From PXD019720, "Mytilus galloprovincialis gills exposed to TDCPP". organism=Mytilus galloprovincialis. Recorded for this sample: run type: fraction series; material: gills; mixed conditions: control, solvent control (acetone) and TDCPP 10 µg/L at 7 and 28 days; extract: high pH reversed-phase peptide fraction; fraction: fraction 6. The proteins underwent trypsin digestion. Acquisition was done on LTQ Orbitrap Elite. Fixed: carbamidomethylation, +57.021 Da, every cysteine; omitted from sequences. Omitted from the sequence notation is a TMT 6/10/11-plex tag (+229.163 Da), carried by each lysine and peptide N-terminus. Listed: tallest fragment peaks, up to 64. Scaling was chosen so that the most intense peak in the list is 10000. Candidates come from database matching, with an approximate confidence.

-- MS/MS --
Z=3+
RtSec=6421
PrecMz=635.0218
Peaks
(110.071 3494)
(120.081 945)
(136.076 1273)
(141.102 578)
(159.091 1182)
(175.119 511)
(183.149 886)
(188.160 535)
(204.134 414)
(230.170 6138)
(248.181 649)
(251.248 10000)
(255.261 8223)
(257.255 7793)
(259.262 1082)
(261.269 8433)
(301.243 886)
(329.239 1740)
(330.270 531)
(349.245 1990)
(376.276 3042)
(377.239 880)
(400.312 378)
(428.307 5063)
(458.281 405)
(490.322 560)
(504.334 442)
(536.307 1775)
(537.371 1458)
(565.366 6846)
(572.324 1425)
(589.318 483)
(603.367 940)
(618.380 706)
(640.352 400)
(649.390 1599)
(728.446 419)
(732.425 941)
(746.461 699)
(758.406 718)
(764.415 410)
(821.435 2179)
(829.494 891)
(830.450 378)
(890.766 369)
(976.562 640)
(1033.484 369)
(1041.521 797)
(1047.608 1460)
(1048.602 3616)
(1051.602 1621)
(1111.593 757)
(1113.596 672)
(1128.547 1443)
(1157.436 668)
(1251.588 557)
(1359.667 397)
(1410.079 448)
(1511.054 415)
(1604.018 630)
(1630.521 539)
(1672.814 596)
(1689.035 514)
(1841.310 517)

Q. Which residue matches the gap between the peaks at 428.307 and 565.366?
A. The distance between the peaks is 137.059, which fits the residue mass of histidine (H), 137.059.

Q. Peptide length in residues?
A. Length: 13 residues.

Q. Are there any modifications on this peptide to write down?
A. No, nothing to report.

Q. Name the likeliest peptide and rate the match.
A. VVHPLSGYGDICK - 99%

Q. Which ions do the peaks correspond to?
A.
mz,ion
376.276,y1 +K
536.307,y2 +C
649.390,y3 +I
764.415,y4 +D
821.435,y5 +G
1041.521,y7 +GY
1128.547,y8 +S
329.239,b1 +V
428.307,b2 +V
565.366,b3 +H
301.243,a1
400.312,a2
537.371,a3
110.071,immonium H
136.076,immonium Y
230.170,cleaved tag

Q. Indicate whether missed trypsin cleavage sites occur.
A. Count: 0.

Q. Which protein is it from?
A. Uncharacterized protein (MGAL_10B085980, A0A8B6BF02), residues 162 to 174.

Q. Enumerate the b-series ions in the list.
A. b1, b2 and b3.

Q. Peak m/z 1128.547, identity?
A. mz=1128.547; ion=y8; description=the last 8 residues (SGYGDICK), charge 1+